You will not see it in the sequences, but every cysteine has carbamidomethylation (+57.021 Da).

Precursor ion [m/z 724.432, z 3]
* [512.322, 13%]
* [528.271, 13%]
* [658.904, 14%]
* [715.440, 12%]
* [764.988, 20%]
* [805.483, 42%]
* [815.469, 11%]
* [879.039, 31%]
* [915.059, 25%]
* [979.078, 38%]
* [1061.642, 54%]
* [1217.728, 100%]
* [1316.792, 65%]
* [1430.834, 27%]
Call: TLEADIVIVGVGAKPLTSLFK, 90%
Calculated mass: 2170.2613 Da
Intensity explained: 81%
Backbone bonds with an ion: 8 of 20
Residues whose order the peaks leave open: T1-L2, E3-A4, D5-I6, G10-V11, G12-K14, P15-K21
Assigned peaks: {"y7+": 805.483, "y10+": 1061.642, "y12+": 1217.728, "y13+": 1316.792, "y13++": 658.904, "y14++": 715.440, "y15++": 764.988, "y17++": 879.039, "y19++": 979.078}

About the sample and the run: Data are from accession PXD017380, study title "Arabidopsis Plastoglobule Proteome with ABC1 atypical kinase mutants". This sample is of Arabidopsis thaliana origin. Sample details: strain: Col-0; time: 2.5 weeks growth; medium: soil, 16 hour photoperiod. Peptides were generated by digestion with trypsin. Recorded on Q Exactive.